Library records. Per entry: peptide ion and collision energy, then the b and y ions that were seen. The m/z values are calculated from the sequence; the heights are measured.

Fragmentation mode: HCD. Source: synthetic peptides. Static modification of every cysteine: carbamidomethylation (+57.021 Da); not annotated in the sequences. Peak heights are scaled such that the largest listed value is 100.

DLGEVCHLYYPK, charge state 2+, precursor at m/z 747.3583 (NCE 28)
147.11 10 y1
229.12 31 b2
244.17 100 y2
286.14 23 b3
407.23 30 y3
410.72 1 y6^2
415.18 23 b4
462.72 1 b8^2
490.74 5 y7^2
514.25 6 b5
540.27 9 y8^2
544.25 2 b9^2
570.29 14 y4
604.79 6 y9^2
625.78 1 b10^2
633.30 42 y10^2
674.28 3 b6
683.38 10 y5
689.84 16 y11^2
811.34 10 b7
820.44 13 y6
924.42 18 b8
980.47 27 y7
1079.53 19 y8
1087.49 25 b9
1208.58 4 y9
1250.55 29 b10
1265.60 19 y10
1347.60 1 b11

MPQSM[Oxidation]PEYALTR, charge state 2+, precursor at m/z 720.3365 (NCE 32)
175.12 23 y1
229.10 7 b2
357.16 10 b3
425.23 4 y7^2
444.19 9 b4
460.29 4 y4
591.23 6 b5
623.35 10 y5
654.82 40 y11^2
752.39 6 y6
849.45 100 y7
996.48 9 y8
1083.51 26 y9
1211.57 10 y10

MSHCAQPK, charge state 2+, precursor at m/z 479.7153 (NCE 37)
147.11 59 y1
244.17 100 y2
356.14 11 b3
370.68 73 y6^2
414.20 27 y7^2
443.26 9 y4
516.17 10 b4
603.29 55 y5
740.35 27 y6

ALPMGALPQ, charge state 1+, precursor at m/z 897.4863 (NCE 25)
147.08 1 y1
244.13 30 y2
357.21 12 y3
470.24 27 b5
541.28 63 b6
654.36 100 b7
713.37 29 y7
751.42 5 b8

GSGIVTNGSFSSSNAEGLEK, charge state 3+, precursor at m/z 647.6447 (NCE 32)
145.06 45 b2
147.11 50 y1
202.08 26 b3
276.16 25 y2
315.17 52 b4
389.24 17 y3
446.26 87 y4
575.30 72 y5
629.33 18 b7
646.34 78 y6
760.38 77 y7
847.42 81 y8
934.45 88 y9
1021.48 100 y10
1168.55 17 y11

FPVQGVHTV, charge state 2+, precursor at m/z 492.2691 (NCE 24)
110.07 2 immonium H
118.09 1 y1
219.13 20 y2
228.13 4 y4^2
245.13 21 b2
344.20 10 b3
356.19 8 y3
370.21 5 y7^2
383.21 17 b7^2
418.73 100 y8^2
433.73 41 b8^2
455.26 1 y4
472.26 6 b4
512.28 16 y5
529.28 1 b5
628.35 6 b6
640.34 21 y6
739.41 35 y7
765.40 19 b7
836.46 15 y8

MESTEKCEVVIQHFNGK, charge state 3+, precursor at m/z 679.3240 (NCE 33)
147.11 22 y1
204.13 29 y2
261.09 90 b2
301.66 10 y5^2
318.18 36 y3
348.12 14 b3
365.69 8 y6^2
422.23 24 y7^2
465.25 49 y4
471.76 14 y8^2
498.19 18 b8^2
521.30 5 y9^2
547.73 13 b9^2
578.21 9 b5
597.26 7 b10^2
602.30 100 y5
665.83 7 y11^2
706.31 4 b6
729.88 25 y12^2
730.36 73 y6
786.36 10 b13^2
794.40 14 y13^2
843.45 90 y7
844.92 12 y14^2
866.34 8 b7
888.44 59 y15^2
916.92 4 b15^2
942.52 56 y8
945.43 10 b16^2
952.96 25 y16^2
995.38 40 b8
1041.58 17 y9
1094.45 42 b9
1170.63 11 y10
1193.52 23 b10
1306.60 7 b11
1330.66 12 y11
1434.66 4 b12
1458.75 5 y12

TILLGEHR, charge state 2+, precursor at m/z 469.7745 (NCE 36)
175.12 42 y1
215.14 77 b2
306.17 5 y5^2
312.18 51 y2
328.22 8 b3
362.71 1 y6^2
441.22 3 y3
498.24 65 y4
611.33 68 y5
724.41 100 y6
837.49 1 y7

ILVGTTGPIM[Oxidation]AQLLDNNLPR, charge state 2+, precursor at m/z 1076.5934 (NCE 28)
175.12 8 y1
227.18 53 b2
272.17 100 y2
326.24 9 b3
383.27 8 b4
385.26 23 y3
484.31 10 b5
499.30 14 y4
585.36 9 b6
613.34 42 y5
642.38 13 b7
650.84 2 y11^2
728.37 58 y6
755.91 24 y13^2
784.42 25 y14^2
834.94 25 y15^2
841.45 48 y7
852.52 10 b9
885.46 10 y16^2
913.98 29 y17^2
954.54 45 y8
963.51 39 y18^2
999.55 4 b10
1020.05 5 y19^2
1070.59 7 b11
1082.60 30 y9
1153.63 44 y10
1198.65 7 b12
1300.67 32 y11
1311.73 6 b13
1413.75 4 y12
1510.80 48 y13
1567.83 55 y14
1668.87 21 y15
1769.92 3 y16
1826.94 7 y17
1926.01 3 y18

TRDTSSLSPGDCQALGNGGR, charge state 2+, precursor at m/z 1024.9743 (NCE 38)
175.12 23 y1
258.16 11 b2
289.16 32 y3
373.18 43 b3
460.23 12 y5
573.31 15 y6
644.35 10 y7
761.38 12 b7
772.41 13 y8
848.41 45 b8
932.44 100 y9
1117.51 74 b11
1201.54 52 y12
1288.57 24 y13

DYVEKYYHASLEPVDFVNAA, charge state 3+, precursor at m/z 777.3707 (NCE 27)
161.09 20 y2
275.14 16 y3
279.10 13 b2
374.20 2 y4
378.17 7 b3
507.21 3 b4
585.27 5 b9^2
628.78 3 b10^2
749.85 44 b12^2
798.37 7 b6
798.37 7 b13^2
847.91 14 b14^2
848.40 12 y15^2
905.42 100 b15^2
961.43 4 b7
978.95 65 b16^2
1028.49 15 b17^2
1085.51 11 b18^2
1498.68 2 b12

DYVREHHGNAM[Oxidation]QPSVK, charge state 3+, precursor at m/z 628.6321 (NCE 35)
147.11 45 y1
246.18 20 y2
279.10 9 b2
333.21 6 y3
378.17 1 b3
400.69 4 b6^2
430.27 43 y4
469.22 20 b7^2
497.73 27 b8^2
534.27 10 b4
542.76 29 y10^2
554.75 29 b9^2
558.32 4 y5
590.27 45 b10^2
611.29 5 y11^2
663.31 21 b5
663.79 37 b11^2
705.36 6 y6
727.82 45 b12^2
776.40 9 y7
800.37 100 b6
803.40 5 y14^2
819.86 10 b14^2
869.39 2 b15^2
890.44 8 y8
937.43 10 b7
947.46 22 y9
994.45 2 b8
1084.52 2 y10
1108.49 2 b9
1179.53 1 b10

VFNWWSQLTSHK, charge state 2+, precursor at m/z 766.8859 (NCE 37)
147.11 33 y1
247.14 80 b2
284.17 84 y2
361.19 71 b3
371.20 69 y3
472.25 60 y4
547.27 18 b4
585.34 25 y5
800.43 100 y7
986.51 100 y8
1172.58 20 y9

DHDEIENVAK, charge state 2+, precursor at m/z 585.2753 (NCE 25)
147.11 64 y1
218.15 33 y2
253.09 100 b2
368.12 18 b3
431.26 12 y4
476.70 8 b8^2
497.16 14 b4
527.76 58 y9^2
560.30 10 y5
610.25 9 b5
673.39 17 y6
802.43 20 y7
853.33 15 b7
917.46 69 y8
952.40 17 b8
1023.44 17 b9